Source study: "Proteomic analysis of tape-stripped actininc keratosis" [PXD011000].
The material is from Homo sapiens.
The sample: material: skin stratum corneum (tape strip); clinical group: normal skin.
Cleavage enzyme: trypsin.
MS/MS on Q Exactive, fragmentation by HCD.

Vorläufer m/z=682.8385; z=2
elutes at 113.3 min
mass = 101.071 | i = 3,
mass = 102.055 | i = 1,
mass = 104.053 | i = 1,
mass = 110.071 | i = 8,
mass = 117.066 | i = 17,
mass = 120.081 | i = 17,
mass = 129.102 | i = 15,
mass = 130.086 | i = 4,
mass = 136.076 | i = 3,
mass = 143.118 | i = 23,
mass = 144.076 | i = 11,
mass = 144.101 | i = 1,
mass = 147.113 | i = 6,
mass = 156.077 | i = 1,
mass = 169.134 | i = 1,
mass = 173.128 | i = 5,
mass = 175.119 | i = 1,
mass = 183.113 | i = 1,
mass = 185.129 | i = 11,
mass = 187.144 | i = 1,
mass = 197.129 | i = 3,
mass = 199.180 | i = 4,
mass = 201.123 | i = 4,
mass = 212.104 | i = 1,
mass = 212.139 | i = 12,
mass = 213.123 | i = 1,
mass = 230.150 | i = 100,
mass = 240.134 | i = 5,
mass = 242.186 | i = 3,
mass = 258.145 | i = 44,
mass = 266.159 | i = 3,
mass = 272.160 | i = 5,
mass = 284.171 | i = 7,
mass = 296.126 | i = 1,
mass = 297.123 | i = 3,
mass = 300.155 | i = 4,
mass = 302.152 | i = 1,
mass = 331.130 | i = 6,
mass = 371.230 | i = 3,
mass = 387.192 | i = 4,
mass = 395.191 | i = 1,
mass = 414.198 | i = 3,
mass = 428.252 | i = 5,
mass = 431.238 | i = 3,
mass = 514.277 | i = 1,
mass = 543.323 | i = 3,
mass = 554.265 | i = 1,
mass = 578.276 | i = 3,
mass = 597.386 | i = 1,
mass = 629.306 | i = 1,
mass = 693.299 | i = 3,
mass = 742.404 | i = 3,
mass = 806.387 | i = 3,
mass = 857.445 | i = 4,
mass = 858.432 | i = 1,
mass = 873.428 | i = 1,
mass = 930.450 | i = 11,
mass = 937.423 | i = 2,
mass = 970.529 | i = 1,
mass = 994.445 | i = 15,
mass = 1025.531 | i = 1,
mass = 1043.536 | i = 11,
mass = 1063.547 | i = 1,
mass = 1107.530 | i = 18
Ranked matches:
1. [Carbamidomethyl]-SIIGMIDM[Oxidation]FHK (moderate, 65%)
Marked peaks: 104.053 -> immonium M, 110.071 -> immonium H, 117.066 -> a1, 120.081 -> immonium F, 129.102 -> y1-18, 130.086 -> y1-17, 147.113 -> y1, 230.150 -> a2, 240.134 -> b2-18, 258.145 -> b2, 266.159 -> y2-18, 284.171 -> y2, 302.152 -> int IGM, 371.230 -> b3, 428.252 -> b4, 431.238 -> y3, 514.277 -> y4-64, 554.265 -> y9^2+, 578.276 -> y4, 629.306 -> y5-64, 693.299 -> y5, 806.387 -> y6, 873.428 -> y7-64, 930.450 -> y8-64, 937.423 -> y7, 994.445 -> y8, 1043.536 -> y9-64, 1107.530 -> y9